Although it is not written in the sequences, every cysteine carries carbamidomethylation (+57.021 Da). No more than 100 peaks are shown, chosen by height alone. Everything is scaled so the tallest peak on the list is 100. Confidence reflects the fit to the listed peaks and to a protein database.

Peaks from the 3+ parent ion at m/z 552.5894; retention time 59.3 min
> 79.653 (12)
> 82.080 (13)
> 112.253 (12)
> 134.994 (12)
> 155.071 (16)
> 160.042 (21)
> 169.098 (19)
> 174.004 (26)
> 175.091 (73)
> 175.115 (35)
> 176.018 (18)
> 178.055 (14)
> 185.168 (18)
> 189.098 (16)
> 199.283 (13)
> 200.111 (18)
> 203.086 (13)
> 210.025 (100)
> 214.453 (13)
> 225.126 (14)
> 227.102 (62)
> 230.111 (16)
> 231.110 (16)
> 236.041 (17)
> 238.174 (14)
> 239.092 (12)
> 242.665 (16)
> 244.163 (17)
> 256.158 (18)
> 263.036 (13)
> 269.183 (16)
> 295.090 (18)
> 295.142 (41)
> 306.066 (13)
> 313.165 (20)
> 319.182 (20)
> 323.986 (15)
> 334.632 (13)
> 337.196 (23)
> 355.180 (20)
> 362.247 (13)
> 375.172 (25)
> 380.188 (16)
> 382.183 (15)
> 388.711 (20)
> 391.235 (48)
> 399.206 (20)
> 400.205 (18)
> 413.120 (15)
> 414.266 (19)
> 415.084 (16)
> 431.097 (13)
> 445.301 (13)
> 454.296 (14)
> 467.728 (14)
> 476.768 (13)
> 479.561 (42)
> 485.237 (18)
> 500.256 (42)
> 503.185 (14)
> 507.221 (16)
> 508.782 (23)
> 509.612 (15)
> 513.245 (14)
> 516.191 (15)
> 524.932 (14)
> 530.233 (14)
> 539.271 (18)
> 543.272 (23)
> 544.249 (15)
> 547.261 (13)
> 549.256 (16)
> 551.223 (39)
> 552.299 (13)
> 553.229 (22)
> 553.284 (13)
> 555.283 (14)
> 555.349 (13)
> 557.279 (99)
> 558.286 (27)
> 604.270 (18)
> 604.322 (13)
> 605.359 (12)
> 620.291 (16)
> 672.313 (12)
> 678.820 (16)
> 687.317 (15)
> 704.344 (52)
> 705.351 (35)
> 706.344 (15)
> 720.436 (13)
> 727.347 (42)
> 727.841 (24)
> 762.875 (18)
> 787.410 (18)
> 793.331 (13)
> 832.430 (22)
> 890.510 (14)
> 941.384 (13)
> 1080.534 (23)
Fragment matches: y1 (175.12) | y3 (399.21) | y3^2 (200.11) | y4 (500.26) | y5 (557.28) | y6 (704.34) | y9 (1080.53) | y11^2 (678.82) | y12^2 (727.35) | y12^3 (485.24) | y13^2 (762.88) | b2 (203.09) | y3-NH3 (382.18) | y5-H2O (539.27) | y6-NH3 (687.32) | a2 (175.09) | y5 iso1 (558.29) | y6 iso1 (705.35)
Possible identities:
  MAPEFFTQFGTSHR - 99%
Calculated monoisotopic mass: 1654.7562 Da | Cleavages seen: 9 of 13 | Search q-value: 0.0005

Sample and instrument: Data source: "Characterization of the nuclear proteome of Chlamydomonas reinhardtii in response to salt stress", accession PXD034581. The sample originates from Chlamydomonas reinhardtii. Sample details: strain: CC-503 cw92 mt+; material: cells; extract: nuclear proteins; medium: TAP medium; time: 24 h. Enzyme: trypsin. Spectra from maXis.